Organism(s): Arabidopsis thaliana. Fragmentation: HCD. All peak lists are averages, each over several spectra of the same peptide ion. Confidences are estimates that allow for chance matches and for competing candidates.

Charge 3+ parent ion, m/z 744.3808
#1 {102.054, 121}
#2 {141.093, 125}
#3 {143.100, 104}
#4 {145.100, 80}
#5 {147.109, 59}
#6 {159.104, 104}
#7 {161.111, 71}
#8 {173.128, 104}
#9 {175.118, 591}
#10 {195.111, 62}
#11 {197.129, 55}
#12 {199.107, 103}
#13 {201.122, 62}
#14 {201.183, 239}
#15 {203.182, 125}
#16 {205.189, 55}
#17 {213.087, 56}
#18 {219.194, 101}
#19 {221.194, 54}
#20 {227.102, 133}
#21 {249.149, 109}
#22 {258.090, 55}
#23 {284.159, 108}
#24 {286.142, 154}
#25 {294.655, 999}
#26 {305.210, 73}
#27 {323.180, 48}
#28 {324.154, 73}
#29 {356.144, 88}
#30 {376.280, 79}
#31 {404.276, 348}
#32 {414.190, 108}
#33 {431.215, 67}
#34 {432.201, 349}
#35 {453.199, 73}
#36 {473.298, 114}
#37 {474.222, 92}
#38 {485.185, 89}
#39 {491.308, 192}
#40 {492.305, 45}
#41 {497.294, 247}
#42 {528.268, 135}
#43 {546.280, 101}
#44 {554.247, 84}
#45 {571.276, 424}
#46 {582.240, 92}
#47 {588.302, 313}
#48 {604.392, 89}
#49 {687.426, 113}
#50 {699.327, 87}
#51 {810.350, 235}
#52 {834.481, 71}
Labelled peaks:
175.118 y1
588.302 y4
294.655 y4 2+
699.327 y11 2+
404.276 b1
491.308 b2
604.392 b3
834.481 b5
474.222 y3-NH3
571.276 y4-NH3
286.142 y4-NH3 2+
473.298 b2-H2O
687.426 b4-H2O
376.280 a1
173.128 int. SL-CO
195.111 int. PP
199.107 int. EP-CO
201.122 int. SL
213.087 int. DP
227.102 int. EP
258.090 int. PC[Carbamidomethyl]
324.154 int. EPP
356.144 int. PEE
414.190 int. PC[Carbamidomethyl]R
431.215 int. SLTE
453.199 int. EPPE
485.185 int. PEEE
582.240 int. PPEEE
102.054 immonium E
305.210 whole tag
492.305 b2 13C
Proposed peptide: [iTRAQ8plex]-VSLTEPPEEEIDPC[Carbamidomethyl]RR 90%
Share of listed intensity explained: 66%
Organism: Arabidopsis thaliana
Stretches of unproven order: T4-E5, P6-D12, P13-R15